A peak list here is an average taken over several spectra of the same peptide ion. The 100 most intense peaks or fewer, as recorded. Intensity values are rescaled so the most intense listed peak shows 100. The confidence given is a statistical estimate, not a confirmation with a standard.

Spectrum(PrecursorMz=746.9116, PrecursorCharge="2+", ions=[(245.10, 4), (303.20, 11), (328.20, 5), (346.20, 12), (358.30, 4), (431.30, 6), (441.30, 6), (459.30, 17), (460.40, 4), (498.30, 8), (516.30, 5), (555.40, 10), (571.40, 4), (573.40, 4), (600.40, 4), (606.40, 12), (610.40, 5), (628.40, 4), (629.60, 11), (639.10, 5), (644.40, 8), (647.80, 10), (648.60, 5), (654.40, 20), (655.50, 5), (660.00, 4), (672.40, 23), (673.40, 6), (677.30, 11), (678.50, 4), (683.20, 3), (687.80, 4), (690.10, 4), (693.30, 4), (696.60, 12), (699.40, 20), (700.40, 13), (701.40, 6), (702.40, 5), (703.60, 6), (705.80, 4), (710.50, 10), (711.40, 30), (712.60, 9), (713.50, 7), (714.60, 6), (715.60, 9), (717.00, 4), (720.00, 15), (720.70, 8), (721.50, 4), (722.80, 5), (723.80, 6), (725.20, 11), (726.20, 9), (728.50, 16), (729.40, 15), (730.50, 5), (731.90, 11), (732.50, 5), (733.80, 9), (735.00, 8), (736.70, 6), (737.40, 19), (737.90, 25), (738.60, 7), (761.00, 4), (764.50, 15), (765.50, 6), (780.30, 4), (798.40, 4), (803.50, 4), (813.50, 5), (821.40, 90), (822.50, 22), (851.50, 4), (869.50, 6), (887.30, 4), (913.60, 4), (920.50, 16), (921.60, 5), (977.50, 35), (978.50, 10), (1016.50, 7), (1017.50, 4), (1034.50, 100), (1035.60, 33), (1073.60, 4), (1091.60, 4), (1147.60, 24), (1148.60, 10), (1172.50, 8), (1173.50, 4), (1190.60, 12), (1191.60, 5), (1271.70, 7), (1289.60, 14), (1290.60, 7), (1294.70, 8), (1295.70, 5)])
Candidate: TPFLGGVGSAFGVVGK
Reliability: very strong, 99%
Runners-up: n/a
Modifications: none | Explained intensity: 68% | Bond coverage: 13 of 15 | From protein: U3 small nucleolar RNA-associated protein 15 (utp15, O94365) | Protein positions: 330-345 | Organism: Schizosaccharomyces pombe | Order taken from the database: F11-G12, G15-K16
Explained peaks:
* 1034.50 = y12+
* 821.40 = y9+
* 977.50 = y11+
* 1035.60 = y12+ isotope
* 711.40 = b8-H2O+
* 737.90 = precursor-H2O++
* 1147.60 = y13+
* 672.40 = b7+
* 822.50 = y9+ isotope
* 654.40 = b7-H2O+
* 459.30 = y5+ or b4+
* 920.50 = y10+
* 764.50 = y8+
* 729.40 = b8+
* 1289.60 = b14+
* 696.60 = y15++
* 606.40 = y6+
* 346.20 = b3+
* 1190.60 = b13+
* 677.30 = y7+
* 303.20 = y3+
* 978.50 = y11+ isotope
* 555.40 = b6-H2O+
* 1148.60 = y13+ isotope
* 647.80 = y14++
* 712.60 = b8-H2O+ isotope
* 498.30 = b5-H2O+
* 644.40 = a7+
* 1294.70 = y14+
* 1172.50 = b13-H2O+
* 1271.70 = b14-H2O+
* 1290.60 = b14+ isotope
* 431.30 = a4+
* 869.50 = b10-H2O+
* 673.40 = b7+ isotope
* 765.50 = y8+ isotope
* 1191.60 = b13+ isotope
* 921.60 = y10+ isotope
* 328.20 = b3-H2O+
* 730.50 = b8+ isotope
* 516.30 = b5+
* 655.50 = b7-H2O+ isotope
* 1295.70 = y14+ isotope
* 1091.60 = b12+
* 798.40 = b9-H2O+
* 803.50 = y9-H2O+
* 1073.60 = b12-H2O+
* 1173.50 = b13-H2O+ isotope
* 573.40 = b6+

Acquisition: The biological material was derived from Schizosaccharomyces pombe. Peptide fragmentation: CID. The fragment scans are low resolution (about ±0.5 m/z).